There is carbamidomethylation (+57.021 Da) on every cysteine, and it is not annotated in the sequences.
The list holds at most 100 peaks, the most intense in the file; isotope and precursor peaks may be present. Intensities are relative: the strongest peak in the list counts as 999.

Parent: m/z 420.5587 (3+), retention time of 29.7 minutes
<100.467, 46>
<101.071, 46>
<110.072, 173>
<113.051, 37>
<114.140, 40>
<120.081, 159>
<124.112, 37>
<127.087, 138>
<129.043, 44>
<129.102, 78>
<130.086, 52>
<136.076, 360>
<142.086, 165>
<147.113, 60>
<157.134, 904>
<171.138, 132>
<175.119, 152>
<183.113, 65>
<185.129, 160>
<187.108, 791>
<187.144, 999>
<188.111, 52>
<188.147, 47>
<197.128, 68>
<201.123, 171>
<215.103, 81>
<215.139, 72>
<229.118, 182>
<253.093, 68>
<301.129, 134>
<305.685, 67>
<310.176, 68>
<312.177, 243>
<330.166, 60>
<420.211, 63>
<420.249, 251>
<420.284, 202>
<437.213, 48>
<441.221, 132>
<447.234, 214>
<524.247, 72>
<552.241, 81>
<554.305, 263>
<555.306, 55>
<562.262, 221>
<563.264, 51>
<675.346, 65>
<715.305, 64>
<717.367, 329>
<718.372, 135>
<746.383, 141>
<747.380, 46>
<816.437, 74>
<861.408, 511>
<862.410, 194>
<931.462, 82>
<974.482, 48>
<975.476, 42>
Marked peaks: 110.072 immonium H; 129.102 y1-H2O; 130.086 y1-NH3; 136.076 immonium Y; 147.113 y1; 157.134 a2; 185.129 b2; 310.176 y2; 330.166 int. TLD; 437.213 int. ALDH; 447.234 y3; 562.262 y4; 563.264 y4 13C; 675.346 y5; 746.383 y6; 747.380 y6 13C; 861.408 y7; 862.410 y7 13C
Proposed peptide: ALTLDALDHYK
P(correct): 0.99
Modified residues: none | Monoisotopic mass: 1258.6558 Da | Cleavage: one end was not made by the enzyme

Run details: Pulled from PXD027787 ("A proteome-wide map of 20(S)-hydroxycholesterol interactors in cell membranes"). Sample species: Mus musculus. The protein sample was treated with trypsin for digestion. For these spectra the fragmentation method was HCD.